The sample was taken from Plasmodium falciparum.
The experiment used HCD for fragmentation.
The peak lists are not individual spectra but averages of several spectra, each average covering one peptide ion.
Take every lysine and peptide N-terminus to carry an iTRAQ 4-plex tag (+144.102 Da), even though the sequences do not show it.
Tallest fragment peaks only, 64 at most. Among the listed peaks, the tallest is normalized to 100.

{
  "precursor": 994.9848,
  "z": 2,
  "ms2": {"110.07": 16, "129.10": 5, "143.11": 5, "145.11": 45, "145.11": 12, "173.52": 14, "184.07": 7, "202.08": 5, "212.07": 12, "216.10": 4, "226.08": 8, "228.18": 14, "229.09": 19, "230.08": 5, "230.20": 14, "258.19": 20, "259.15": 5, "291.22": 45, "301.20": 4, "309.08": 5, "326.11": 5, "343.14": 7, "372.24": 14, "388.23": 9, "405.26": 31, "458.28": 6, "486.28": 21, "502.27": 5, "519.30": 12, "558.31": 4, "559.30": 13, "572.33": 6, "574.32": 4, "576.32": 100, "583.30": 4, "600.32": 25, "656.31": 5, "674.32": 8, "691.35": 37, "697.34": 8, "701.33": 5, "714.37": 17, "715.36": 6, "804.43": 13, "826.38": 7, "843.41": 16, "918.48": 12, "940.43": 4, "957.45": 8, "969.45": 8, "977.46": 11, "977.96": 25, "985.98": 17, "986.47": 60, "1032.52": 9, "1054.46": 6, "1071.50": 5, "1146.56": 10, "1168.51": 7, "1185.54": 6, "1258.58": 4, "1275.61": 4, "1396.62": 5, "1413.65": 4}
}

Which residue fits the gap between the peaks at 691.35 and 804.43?
With a residue mass of 113.08, leucine or isoleucine (L/I) matches the gap of 113.08.

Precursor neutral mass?
The m/z less the proton mass (1.00728), all multiplied by 2, is 1987.955 Da.

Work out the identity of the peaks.
291.22 y1 +K, 405.26 y2 +N, 519.30 y3 +N, 576.32 y4 +G, 691.35 y5 +D, 804.43 y6 +I, 918.48 y7 +N, 1032.52 y8 +N, 1146.56 y9 +N, 1275.61 y10 +E, 258.19 b1 +I, 372.24 b2 +N, 486.28 b3 +N, 600.32 b4 +N, 714.37 b5 +N, 843.41 b6 +E, 957.45 b7 +N, 1071.50 b8 +N, 1185.54 b9 +N, 1413.65 b11 +ID, 388.23 y2-NH3, 502.27 y3-NH3, 558.31 y4-H2O, 559.30 y4-NH3, 674.32 y5-NH3, 1258.58 y10-NH3, 583.30 b4-NH3, 697.34 b5-NH3, 826.38 b6-NH3, 940.43 b7-NH3, 1054.46 b8-NH3, 1168.51 b9-NH3, 1396.62 b11-NH3, 230.20 a1, 458.28 a3, 572.33 a4, 985.98 precursor-H2O++, 986.47 precursor-NH3++, 229.09 internal-NN, 343.14 internal-NNN, 145.11 tag ion, 715.36 b5 iso1

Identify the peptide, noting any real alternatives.
INNNNENNNIDGNNK
Confidence in the match: confident
Other contenders: none close

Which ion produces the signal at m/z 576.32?
m/z 576.32 is labelled y4, which refers to the last 4 residues (GNNK), charge 1+.